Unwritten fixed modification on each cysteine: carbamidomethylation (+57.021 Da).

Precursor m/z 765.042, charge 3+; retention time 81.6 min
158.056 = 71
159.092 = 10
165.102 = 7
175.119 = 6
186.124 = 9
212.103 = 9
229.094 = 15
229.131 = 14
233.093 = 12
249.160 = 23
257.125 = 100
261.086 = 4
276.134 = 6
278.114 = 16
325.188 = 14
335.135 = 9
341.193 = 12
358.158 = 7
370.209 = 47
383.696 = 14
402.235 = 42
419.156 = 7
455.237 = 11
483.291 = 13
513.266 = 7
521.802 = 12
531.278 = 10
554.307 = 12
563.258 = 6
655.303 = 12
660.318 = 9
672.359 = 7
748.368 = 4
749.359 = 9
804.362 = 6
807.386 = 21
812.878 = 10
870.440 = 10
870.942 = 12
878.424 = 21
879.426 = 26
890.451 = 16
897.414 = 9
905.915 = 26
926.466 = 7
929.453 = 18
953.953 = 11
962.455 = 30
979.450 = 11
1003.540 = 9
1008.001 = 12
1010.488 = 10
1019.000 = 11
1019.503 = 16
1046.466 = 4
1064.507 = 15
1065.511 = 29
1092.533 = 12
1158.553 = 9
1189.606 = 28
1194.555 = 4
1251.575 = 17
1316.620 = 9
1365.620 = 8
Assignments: 341.193 y3; 455.237 y4; 554.307 y5; 383.696 y7 2+; 929.453 y8; 1158.553 y10; 1316.620 y12; 812.878 y15 2+; 905.915 y16 2+; 962.455 y17 2+; 1019.000 y18 2+; 158.056 b1; 257.125 b2; 370.209 b3; 483.291 b4; 186.124 y2-H2O; 748.368 y7-H2O; 749.359 y7-NH3; 804.362 y15-NH3 2+; 953.953 y17-NH3 2+; 1010.488 y18-NH3 2+; 229.131 a2; 563.258 int(PDVNH); 159.092 immonium W; 1019.503 y18 2+ M+1
Call: [Carbamyl]-NVIIWGNHSATQYPDVNHGK
P(correct): 0.90
Modified residues: carbamylation on the N-terminus | Elemental formula: C101H149N31O31 | Calculated mass: 2292.1036 Da | Matched intensity: 49% | Backbone bonds with an ion: 12 of 19 | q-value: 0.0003 | Source protein: Malate dehydrogenase, cytoplasmic (NEMVEDRAFT_v1g185681, A7S4V3) | Position in protein: 180-199 | Protein's organism: Nematostella vectensis | Neutral mass: 2292.104 Da

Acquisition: The sample is from Nematostella vectensis. Digest: trypsin. Spectra from Q Exactive, fragmentation method HCD.